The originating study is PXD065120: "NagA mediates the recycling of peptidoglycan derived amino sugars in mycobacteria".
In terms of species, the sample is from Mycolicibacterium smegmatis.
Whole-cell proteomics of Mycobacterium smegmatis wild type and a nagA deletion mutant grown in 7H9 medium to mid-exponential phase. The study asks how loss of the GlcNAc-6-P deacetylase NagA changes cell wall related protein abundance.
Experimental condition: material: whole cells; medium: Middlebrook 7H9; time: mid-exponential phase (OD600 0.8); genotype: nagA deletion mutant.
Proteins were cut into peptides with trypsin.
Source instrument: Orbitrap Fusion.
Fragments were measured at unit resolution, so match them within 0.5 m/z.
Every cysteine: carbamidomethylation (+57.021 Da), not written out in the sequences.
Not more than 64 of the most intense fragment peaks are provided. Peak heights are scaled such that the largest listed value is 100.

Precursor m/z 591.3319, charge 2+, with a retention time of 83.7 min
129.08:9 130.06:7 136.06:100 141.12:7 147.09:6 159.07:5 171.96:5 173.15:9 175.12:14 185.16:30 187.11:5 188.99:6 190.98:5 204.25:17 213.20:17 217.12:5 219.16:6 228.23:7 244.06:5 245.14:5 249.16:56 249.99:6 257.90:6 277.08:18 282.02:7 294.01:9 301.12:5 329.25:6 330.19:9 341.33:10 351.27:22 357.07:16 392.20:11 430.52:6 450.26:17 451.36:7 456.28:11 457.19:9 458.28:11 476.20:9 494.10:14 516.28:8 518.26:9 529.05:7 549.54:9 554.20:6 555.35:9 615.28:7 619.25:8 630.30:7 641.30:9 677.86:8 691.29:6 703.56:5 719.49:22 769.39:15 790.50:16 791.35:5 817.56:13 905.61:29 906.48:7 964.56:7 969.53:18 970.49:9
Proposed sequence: YLDAGLVVFGK
Assignment confidence: confident, 99%
Modified residues: none | Calculated monoisotopic mass: 1180.6492 Da | Intensity explained: 33% | Organism: Mycolicibacterium smegmatis | Precursor neutral mass: 1180.649 Da | Order not shown by the fragments: Y1-L2, G5-V7
Peak identities:
* 147.09 = y1
* 204.25 = y2
* 351.27 = y3
* 450.26 = y4
* 719.49 = y7
* 790.50 = y8
* 905.61 = y9
* 277.08 = b2
* 392.20 = b3
* 129.08 = y1-H2O
* 187.11 = y2-NH3
* 615.28 = b6-H2O
* 249.16 = a2
* 451.36 = y4 iso1
* 791.35 = y8 iso1
* 906.48 = y9 iso1